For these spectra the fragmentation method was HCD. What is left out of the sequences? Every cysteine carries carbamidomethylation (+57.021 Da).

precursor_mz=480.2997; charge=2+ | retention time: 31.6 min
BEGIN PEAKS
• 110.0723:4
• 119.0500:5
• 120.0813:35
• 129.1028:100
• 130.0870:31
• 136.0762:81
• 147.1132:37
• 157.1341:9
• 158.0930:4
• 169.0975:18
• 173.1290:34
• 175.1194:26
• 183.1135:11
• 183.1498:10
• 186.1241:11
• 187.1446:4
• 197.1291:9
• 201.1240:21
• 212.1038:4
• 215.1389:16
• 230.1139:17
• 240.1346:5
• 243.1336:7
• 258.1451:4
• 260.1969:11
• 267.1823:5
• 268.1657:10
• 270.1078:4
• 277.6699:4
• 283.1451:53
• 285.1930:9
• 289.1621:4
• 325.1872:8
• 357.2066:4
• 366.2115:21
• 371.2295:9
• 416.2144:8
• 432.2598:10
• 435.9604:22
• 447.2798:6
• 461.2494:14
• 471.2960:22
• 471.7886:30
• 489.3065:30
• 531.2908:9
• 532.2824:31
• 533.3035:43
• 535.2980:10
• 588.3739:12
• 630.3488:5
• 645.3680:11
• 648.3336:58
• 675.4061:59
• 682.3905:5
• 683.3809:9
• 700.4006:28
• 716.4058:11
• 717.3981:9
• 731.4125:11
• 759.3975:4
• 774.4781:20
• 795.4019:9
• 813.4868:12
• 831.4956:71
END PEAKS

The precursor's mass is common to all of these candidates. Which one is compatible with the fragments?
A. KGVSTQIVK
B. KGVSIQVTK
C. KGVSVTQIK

Candidate C, KGVSVTQIK. Matched b and y ions stand at 8 for A, 8 for B and 12 for C.

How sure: very high
Identified fragments: y1-H2O 129.10 | y1-NH3 130.09 | y1 147.11 | b2-NH3 169.10 | b2 186.12 | y2 260.20 | b3-H2O 267.18 | b3-NH3 268.17 | b6-H2O++ 277.67 | b3 285.19 | y3-NH3 371.23 | int. SVTQ 416.21 | b5 471.30 | prec-NH3++ 471.79 | y4 489.31 | y5 588.37 | y6 675.41 | b7-H2O 682.39 | b7-NH3 683.38 | b7 700.40 | y7 774.48 | b8 813.49 | y8 831.50